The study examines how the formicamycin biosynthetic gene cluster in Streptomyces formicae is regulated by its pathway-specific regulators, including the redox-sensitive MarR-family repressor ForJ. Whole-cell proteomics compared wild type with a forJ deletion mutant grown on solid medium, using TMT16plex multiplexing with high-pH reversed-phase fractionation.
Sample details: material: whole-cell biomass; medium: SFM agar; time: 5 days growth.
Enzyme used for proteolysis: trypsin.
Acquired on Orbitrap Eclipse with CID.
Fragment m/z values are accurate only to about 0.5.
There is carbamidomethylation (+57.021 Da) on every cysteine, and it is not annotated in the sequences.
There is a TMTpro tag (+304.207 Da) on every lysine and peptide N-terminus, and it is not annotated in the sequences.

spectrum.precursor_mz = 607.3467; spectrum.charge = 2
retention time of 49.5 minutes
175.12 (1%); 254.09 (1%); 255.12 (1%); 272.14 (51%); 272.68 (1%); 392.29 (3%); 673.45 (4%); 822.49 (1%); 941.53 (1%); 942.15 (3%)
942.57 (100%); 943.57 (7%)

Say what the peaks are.
* 175.12 = y1
* 272.14 = y2
* 392.29 = b1
* 673.45 = b4
* 822.49 = y8
* 942.57 = b7
* 943.57 = b7 13C

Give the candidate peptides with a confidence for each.
SPLAPGDPR (99%)